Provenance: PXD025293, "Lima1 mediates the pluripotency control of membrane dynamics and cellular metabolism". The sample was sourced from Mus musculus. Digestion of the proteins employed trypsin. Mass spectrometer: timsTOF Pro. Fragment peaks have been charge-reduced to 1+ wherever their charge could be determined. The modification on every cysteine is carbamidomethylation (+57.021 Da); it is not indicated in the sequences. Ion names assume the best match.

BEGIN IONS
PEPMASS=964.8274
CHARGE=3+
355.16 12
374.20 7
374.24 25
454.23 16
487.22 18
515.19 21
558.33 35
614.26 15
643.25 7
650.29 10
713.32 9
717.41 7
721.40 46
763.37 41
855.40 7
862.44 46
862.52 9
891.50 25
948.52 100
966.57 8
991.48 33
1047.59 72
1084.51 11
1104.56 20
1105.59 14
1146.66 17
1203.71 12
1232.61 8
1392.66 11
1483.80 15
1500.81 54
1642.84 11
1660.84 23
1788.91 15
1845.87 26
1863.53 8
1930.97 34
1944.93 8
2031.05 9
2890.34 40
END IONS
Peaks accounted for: 558.33 is y5 | 721.40 is y6 | 891.50 is y8 | 948.52 is y9 | 1047.59 is y10 | 1146.66 is y11 | 1500.81 is y14 | 1660.84 is y15 | 1788.91 is y16 | 2031.05 is y18 | 487.22 is b4 | 650.29 is b5 | 763.37 is b6 | 862.44 is b7 | 991.48 is b8 | 1104.56 is b9 | 1232.61 is b10 | 1392.66 is b11 | 1845.87 is b15 | 1944.93 is b16 | 1483.80 is y14-NH3 | 1642.84 is y15-H2O | 355.16 is int(PEQ) | 454.23 is int(PEQV) | 515.19 is int(QCPE)
ID: M(+15.99)EPIYLVEIQCPEQVVGGIYGVLNR (0.95); MEP(+15.99)IYLVEIQCPEQVVGGIYGVLNR (0.05)
Molecular formula: C129H206N32O39S2 | Error: +1.5 ppm | Backbone bonds with an ion: 14 of 24 | Precursor neutral mass: 2891.460 Da | Peptide ends: one end was not made by the enzyme